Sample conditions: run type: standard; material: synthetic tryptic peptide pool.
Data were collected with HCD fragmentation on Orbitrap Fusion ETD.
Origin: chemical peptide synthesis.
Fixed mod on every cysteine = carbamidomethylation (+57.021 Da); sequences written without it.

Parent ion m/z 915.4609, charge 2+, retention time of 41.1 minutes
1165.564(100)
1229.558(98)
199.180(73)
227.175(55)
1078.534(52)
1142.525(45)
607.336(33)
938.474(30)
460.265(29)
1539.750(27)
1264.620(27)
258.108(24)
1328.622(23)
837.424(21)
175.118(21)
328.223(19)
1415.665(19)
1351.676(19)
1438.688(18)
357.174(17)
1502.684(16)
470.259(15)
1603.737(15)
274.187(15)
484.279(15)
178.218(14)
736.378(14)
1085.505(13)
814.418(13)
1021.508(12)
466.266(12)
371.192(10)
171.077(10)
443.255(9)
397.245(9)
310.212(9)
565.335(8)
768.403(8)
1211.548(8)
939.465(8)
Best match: IITSSVSGM(ox)TTEFWVR (0.99)
Modified residues: oxidation on M9 | Matched intensity: 86% | Cleavages seen: 14 of 15 | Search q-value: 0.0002 | Order not fixed by the main ion series: none
Fragment annotation:
1165.564	y10-64
1229.558	y10
199.180	a2
227.175	b2
1078.534	y9-64
1142.525	y9
607.336	y4
938.474	y7
460.265	y3
1539.750	y14-64
1264.620	y11-64
1328.622	y11
837.424	y6
175.118	y1
328.223	b3
1415.665	y12
1351.676	y12-64
1438.688	y13-64
1502.684	y13
1603.737	y14
274.187	y2
484.279	b5-18
736.378	y5
1085.505	y8
1021.508	y8-64
397.245	b4-18
310.212	b3-18
1211.548	y10-18
939.465	y7 isotope